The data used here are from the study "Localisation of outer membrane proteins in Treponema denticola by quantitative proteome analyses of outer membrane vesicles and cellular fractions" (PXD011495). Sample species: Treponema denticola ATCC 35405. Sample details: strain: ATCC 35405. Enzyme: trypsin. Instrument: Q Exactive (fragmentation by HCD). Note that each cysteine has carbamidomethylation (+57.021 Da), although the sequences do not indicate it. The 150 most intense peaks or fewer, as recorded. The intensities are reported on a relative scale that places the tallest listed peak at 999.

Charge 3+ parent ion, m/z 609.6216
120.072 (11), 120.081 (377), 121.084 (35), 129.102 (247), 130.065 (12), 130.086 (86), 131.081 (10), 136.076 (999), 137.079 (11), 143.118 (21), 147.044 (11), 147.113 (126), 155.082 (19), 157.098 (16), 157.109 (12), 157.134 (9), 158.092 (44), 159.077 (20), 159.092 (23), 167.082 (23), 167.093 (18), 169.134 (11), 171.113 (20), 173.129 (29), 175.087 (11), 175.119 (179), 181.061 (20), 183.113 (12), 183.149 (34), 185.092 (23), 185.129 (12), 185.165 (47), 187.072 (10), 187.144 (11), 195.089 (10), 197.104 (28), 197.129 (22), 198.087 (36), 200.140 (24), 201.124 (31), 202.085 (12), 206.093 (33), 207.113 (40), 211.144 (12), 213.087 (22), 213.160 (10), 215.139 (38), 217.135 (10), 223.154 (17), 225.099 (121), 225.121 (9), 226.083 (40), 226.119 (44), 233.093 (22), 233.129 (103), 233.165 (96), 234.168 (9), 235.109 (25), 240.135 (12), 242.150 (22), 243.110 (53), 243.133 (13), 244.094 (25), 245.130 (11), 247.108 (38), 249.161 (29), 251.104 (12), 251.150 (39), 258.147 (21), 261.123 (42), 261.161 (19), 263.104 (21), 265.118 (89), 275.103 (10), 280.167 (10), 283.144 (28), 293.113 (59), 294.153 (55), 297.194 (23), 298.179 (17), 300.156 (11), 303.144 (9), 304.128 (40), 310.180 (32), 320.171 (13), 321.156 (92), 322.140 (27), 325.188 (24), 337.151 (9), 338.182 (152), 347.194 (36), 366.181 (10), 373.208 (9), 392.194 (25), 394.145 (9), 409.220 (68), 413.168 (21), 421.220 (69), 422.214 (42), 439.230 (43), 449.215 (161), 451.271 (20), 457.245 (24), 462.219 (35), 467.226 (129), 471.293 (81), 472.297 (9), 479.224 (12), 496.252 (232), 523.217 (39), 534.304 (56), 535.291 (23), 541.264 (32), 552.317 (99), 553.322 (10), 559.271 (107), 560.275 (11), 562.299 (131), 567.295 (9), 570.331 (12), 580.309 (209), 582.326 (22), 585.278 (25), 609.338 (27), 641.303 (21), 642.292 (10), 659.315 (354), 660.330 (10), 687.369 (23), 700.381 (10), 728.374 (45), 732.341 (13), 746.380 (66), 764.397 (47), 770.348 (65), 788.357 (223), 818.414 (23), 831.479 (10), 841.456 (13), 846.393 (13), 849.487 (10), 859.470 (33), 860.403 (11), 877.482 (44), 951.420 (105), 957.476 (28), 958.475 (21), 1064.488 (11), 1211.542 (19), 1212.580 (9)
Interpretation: QNIPYFDMMKPDAEK
Estimated confidence: 0.99
Modified residues: none; Elemental formula: C81H123N19O25S2; Share of listed intensity explained: 36%; Organism: Treponema denticola; Measured neutral mass: 1825.843 Da; Stretches of unproven order: Q1-N2, I3-Y5, D7-M8, A13-E14
Matched peaks: 147.113 is y1, 347.194 is y3, 462.219 is y4, 559.271 is y5, 687.369 is y6, 818.414 is y7, 1064.488 is y9, 1211.542 is y10, 243.110 is b2, 129.102 is y1-H2O, 130.086 is y1-NH3, 258.147 is y2-H2O, 541.264 is y5-H2O, 225.099 is b2-H2O, 226.083 is b2-NH3, 338.182 is b3-H2O, 860.403 is b7-H2O, 325.188 is internal NIP, 394.145 is internal FDM, 413.168 is internal PDAE, 523.217 is internal PYFD, 120.081 is imm. F, 136.076 is imm. Y, 121.084 is imm. F isotope, 137.079 is imm. Y isotope, 560.275 is y5 isotope
Probable second peptide in the scan: ELSHLPSLYEYSAYR, charge 3, m/z 609.97; its peaks: 175.119 is y1, 243.133 is b2, 409.220 is y3, 467.226 is b4, 496.252 is y4, 580.309 is b5, 659.315 is y5, 764.397 is b7, 788.357 is y6, 877.482 is b8, 951.420 is y7